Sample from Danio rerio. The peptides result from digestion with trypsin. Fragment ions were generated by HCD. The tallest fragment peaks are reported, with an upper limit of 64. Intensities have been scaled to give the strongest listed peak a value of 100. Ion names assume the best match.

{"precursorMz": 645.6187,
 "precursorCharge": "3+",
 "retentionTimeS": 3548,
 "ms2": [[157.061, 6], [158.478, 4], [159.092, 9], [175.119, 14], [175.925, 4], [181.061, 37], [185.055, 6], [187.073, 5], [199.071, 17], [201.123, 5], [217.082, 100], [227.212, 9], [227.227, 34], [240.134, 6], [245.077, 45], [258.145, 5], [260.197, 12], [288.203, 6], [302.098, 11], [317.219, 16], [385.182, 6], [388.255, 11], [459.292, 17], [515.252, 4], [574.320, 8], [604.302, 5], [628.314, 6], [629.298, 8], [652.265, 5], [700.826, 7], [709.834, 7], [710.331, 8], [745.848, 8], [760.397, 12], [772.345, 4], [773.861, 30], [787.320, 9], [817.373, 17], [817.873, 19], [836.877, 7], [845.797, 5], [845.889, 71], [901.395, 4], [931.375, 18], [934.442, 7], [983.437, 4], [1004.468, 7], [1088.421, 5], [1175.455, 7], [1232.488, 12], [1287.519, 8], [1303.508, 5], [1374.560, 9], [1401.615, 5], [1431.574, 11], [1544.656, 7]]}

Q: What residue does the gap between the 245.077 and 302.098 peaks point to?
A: The residue mass of glycine (G) is 57.021, which matches the gap of 57.021.

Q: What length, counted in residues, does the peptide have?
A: Residues: 18.

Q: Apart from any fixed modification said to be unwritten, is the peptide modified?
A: The answer is no.

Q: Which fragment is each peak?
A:
* 217.082 = a2
* 845.889 = y16 2+
* 245.077 = b2
* 773.861 = y14 2+
* 817.873 = y15 2+ iso1
* 931.375 = b9
* 817.373 = y15 2+
* 459.292 = y5
* 317.219 = y3
* 760.397 = y7
* 260.197 = y2
* 302.098 = b3
* 388.255 = y4
* 159.092 = Imm-W
* 574.320 = y6
* 710.331 = y12 2+ iso1
* 709.834 = y12 2+
* 836.877 = y16-H2O 2+
* 700.826 = y12-H2O 2+
* 1175.455 = b11
* 1004.468 = y9
* 187.073 = internal-EG
* 1401.615 = y12-NH3
* 901.395 = y17-H2O 2+

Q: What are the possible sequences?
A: DEGSGAEREEDWDAAGLK
Certainty: 0.99
Alternative assignments: n/a